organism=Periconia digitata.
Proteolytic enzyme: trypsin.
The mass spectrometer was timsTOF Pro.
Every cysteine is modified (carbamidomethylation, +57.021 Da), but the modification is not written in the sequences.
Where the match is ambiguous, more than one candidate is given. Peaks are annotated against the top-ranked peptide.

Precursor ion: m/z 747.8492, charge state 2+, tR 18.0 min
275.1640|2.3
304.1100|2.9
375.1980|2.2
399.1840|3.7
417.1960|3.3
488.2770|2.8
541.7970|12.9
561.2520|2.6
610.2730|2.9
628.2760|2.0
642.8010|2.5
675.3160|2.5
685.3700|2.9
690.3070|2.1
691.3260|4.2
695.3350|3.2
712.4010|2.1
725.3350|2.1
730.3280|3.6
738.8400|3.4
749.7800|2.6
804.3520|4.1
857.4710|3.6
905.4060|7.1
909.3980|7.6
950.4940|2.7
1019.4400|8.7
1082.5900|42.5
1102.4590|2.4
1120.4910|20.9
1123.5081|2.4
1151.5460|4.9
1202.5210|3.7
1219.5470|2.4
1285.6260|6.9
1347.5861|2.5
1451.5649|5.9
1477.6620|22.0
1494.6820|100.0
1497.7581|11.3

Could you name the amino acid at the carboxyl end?
Lysine, written K.

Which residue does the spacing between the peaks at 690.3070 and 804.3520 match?
The distance between the peaks is 114.0450, which fits the residue mass of asparagine (N), 114.0429.

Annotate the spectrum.
275.1640 -> y2; 690.3070 -> y5; 804.3520 -> y6; 905.4060 -> y7; 1019.4400 -> y8; 1120.4910 -> y9; 1219.5470 -> y10; 610.2730 -> y10²⁺; 1347.5861 -> y12; 375.1980 -> b4; 691.3260 -> b7; 1102.4590 -> y9-H2O; 1202.5210 -> b11-H2O; 738.8400 -> parent-H2O²⁺; 1494.6820 -> parent

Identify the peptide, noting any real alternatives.
#1 FGAVTNTNNDWQK [99%]

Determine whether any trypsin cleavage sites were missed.
Missed sites: 0.

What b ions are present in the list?
b4 and b7.

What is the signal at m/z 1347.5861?
For m/z 1347.5861, the assignment is y12: the last 12 residues (GAVTNTNNDWQK), charge 1+.

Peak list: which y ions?
y2, y5, y6, y7, y8, y9, y10 and y12.